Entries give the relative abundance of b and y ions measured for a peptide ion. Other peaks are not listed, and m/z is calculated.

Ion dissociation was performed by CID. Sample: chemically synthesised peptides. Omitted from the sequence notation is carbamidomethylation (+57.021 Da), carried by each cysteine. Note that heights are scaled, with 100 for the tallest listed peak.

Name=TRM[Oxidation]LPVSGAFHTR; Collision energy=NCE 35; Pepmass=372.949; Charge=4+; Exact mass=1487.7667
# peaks
- ion at 138.413, 1 "y3 3+"
- ion at 138.587, 1 "y2 2+"
- ion at 175.119, 3 "y1"
- ion at 187.436, 2 "y4 3+"
- ion at 203.099, 5 "b3 2+"
- ion at 207.116, 1 "y3 2+"
- ion at 211.115, 1 "y5 3+"
- ion at 230.122, 1 "y6 3+"
- ion at 258.156, 2 "b2"
- ion at 259.641, 16 "b4 2+"
- ion at 276.167, 4 "y2"
- ion at 280.651, 2 "y4 2+"
- ion at 292.156, 1 "y8 3+"
- ion at 308.168, 39 "b5 2+"
- ion at 316.169, 4 "y5 2+"
- ion at 324.507, 50 "y9 3+"
- ion at 344.680, 18 "y6 2+"
- ion at 357.702, 42 "b6 2+"
- ion at 362.201, 1 "y10 3+"
- ion at 388.196, 76 "y7 2+"
- ion at 401.218, 5 "b7 2+"
- ion at 405.191, 15 "b3"
- ion at 405.210, 15 "b11 3+"
- ion at 411.213, 1 "y11 3+"
- ion at 413.226, 2 "y3"
- ion at 429.729, 2 "b8 2+"
- ion at 437.730, 39 "y8 2+"
- ion at 438.892, 4 "b12 3+"
- ion at 463.247, 1 "y12 3+"
- ion at 465.247, 3 "b9 2+"
- ion at 486.257, 100 "y9 2+"
- ion at 518.276, 21 "b4"
- ion at 538.781, 1 "b10 2+"
- ion at 560.294, 2 "y4"
- ion at 607.311, 1 "b11 2+"
- ion at 615.328, 1 "b5"
- ion at 616.316, 1 "y11 2+"
- ion at 631.331, 1 "y5"
- ion at 688.353, 1 "y6"
- ion at 694.367, 1 "y12 2+"
- ion at 714.397, 1 "b6"
- ion at 775.385, 2 "y7"
- ion at 858.450, 1 "b8"
- ion at 874.453, 1 "y8"
//

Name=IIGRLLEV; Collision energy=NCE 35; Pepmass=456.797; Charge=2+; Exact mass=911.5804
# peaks
- ion at 227.175, 23 "b2"
- ion at 247.129, 8 "y2"
- ion at 277.195, 1 "b5 2+"
- ion at 284.197, 1 "b3"
- ion at 315.203, 1 "y5 2+"
- ion at 333.737, 2 "b6 2+"
- ion at 360.213, 2 "y3"
- ion at 398.258, 51 "b7 2+"
- ion at 400.255, 5 "y7 2+"
- ion at 440.298, 4 "b4"
- ion at 473.297, 1 "y4"
- ion at 553.382, 5 "b5"
- ion at 629.398, 1 "y5"
- ion at 666.466, 36 "b6"
- ion at 686.420, 100 "y6"
- ion at 795.509, 23 "b7"
- ion at 799.504, 7 "y7"
//

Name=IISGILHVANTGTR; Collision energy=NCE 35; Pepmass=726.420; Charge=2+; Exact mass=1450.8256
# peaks
- ion at 227.175, 2 "b2"
- ion at 276.167, 4 "y2"
- ion at 314.207, 2 "b3"
- ion at 333.188, 5 "y3"
- ion at 371.229, 18 "b4"
- ion at 417.266, 2 "b8 2+"
- ion at 428.225, 6 "y8 2+"
- ion at 434.236, 4 "y4"
- ion at 452.784, 1 "b9 2+"
- ion at 484.313, 49 "b5"
- ion at 509.806, 2 "b10 2+"
- ion at 541.309, 4 "y10 2+"
- ion at 548.279, 19 "y5"
- ion at 560.330, 3 "b11 2+"
- ion at 569.820, 20 "y11 2+"
- ion at 588.840, 3 "b12 2+"
- ion at 597.397, 24 "b6"
- ion at 613.336, 72 "y12 2+"
- ion at 619.316, 58 "y6"
- ion at 639.364, 4 "b13 2+"
- ion at 669.878, 15 "y13 2+"
- ion at 718.384, 100 "y7"
- ion at 734.456, 13 "b7"
- ion at 833.524, 33 "b8"
- ion at 855.443, 88 "y8"
- ion at 904.561, 11 "b9"
- ion at 968.527, 74 "y9"
- ion at 1018.604, 7 "b10"
- ion at 1081.611, 8 "y10"
- ion at 1119.652, 4 "b11"
- ion at 1138.633, 9 "y11"
- ion at 1176.674, 5 "b12"
- ion at 1225.665, 19 "y12"
- ion at 1277.721, 7 "b13"
- ion at 1338.749, 1 "y13"
//

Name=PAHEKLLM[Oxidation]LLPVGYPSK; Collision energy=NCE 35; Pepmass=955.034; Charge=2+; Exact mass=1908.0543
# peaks
- ion at 331.198, 22 "y3"
- ion at 435.199, 8 "b4"
- ion at 487.289, 3 "y9 2+"
- ion at 494.261, 11 "y4"
- ion at 525.294, 4 "b9 2+"
- ion at 551.282, 24 "y5"
- ion at 563.294, 10 "b5"
- ion at 581.836, 1 "b10 2+"
- ion at 617.349, 2 "y11 2+"
- ion at 630.363, 7 "b11 2+"
- ion at 650.351, 5 "y6"
- ion at 676.378, 12 "b6"
- ion at 708.408, 6 "b13 2+"
- ion at 747.404, 100 "y7"
- ion at 789.462, 29 "b7"
- ion at 802.460, 6 "y14 2+"
- ion at 838.466, 6 "b15 2+"
- ion at 860.488, 32 "y8"
- ion at 870.990, 41 "y15 2+"
- ion at 881.982, 9 "b16 2+"
- ion at 906.508, 16 "y16 2+"
- ion at 936.497, 74 "b8"
- ion at 973.572, 15 "y9"
- ion at 1049.581, 25 "b9"
- ion at 1120.607, 21 "y10"
- ion at 1162.665, 100 "b10"
- ion at 1233.691, 26 "y11"
- ion at 1259.718, 4 "b11"
- ion at 1346.775, 16 "y12"
- ion at 1358.786, 23 "b12"
- ion at 1415.808, 10 "b13"
- ion at 1474.870, 9 "y13"
- ion at 1578.871, 33 "b14"
- ion at 1603.913, 7 "y14"
- ion at 1762.956, 1 "b16"
//

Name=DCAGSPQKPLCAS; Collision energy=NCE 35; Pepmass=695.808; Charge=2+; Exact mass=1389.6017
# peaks
- ion at 276.065, 4 "b2"
- ion at 337.118, 8 "y3"
- ion at 338.178, 2 "y6 2+"
- ion at 347.102, 5 "b3"
- ion at 402.208, 1 "y7 2+"
- ion at 404.123, 4 "b4"
- ion at 450.202, 1 "y4"
- ion at 450.734, 3 "y8 2+"
- ion at 471.211, 2 "b9 2+"
- ion at 491.155, 26 "b5"
- ion at 494.250, 2 "y9 2+"
- ion at 522.761, 3 "y10 2+"
- ion at 527.753, 3 "b10 2+"
- ion at 547.254, 40 "y5"
- ion at 558.279, 5 "y11 2+"
- ion at 588.208, 8 "b6"
- ion at 607.768, 21 "b11 2+"
- ion at 638.295, 25 "y12 2+"
- ion at 643.287, 100 "b12 2+"
- ion at 675.349, 24 "y6"
- ion at 716.267, 11 "b7"
- ion at 803.408, 2 "y7"
- ion at 844.362, 30 "b8"
- ion at 900.461, 66 "y8"
- ion at 941.415, 3 "b9"
- ion at 987.493, 8 "y9"
- ion at 1044.514, 14 "y10"
- ion at 1054.499, 16 "b10"
- ion at 1115.551, 7 "y11"
- ion at 1214.529, 4 "b11"
- ion at 1275.582, 1 "y12"
- ion at 1285.566, 1 "b12"
//

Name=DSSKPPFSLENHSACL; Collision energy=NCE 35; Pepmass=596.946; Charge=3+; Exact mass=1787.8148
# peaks
- ion at 203.066, 1 "b2"
- ion at 258.127, 1 "b5 2+"
- ion at 290.098, 1 "b3"
- ion at 292.133, 8 "y2"
- ion at 294.134, 1 "y5 2+"
- ion at 306.653, 1 "b6 2+"
- ion at 351.155, 1 "y6 2+"
- ion at 363.170, 1 "y3"
- ion at 380.187, 1 "b7 2+"
- ion at 415.677, 1 "y7 2+"
- ion at 418.193, 1 "b4"
- ion at 423.703, 5 "b8 2+"
- ion at 450.202, 3 "y4"
- ion at 472.219, 2 "y8 2+"
- ion at 480.245, 2 "b9 2+"
- ion at 515.246, 4 "b5"
- ion at 515.735, 4 "y9 2+"
- ion at 544.767, 5 "b10 2+"
- ion at 587.261, 10 "y5"
- ion at 589.269, 1 "y10 2+"
- ion at 612.299, 1 "b6"
- ion at 670.318, 8 "b12 2+"
- ion at 686.322, 3 "y12 2+"
- ion at 701.304, 4 "y6"
- ion at 713.833, 4 "b13 2+"
- ion at 749.352, 51 "b14 2+"
- ion at 750.369, 7 "y13 2+"
- ion at 759.367, 2 "b7"
- ion at 793.885, 6 "y14 2+"
- ion at 829.367, 100 "b15 2+"
- ion at 830.346, 19 "y7"
- ion at 837.401, 1 "y15 2+"
- ion at 846.399, 2 "b8"
- ion at 943.430, 1 "y8"
- ion at 959.483, 1 "b9"
- ion at 1030.462, 1 "y9"
- ion at 1088.526, 1 "b10"
//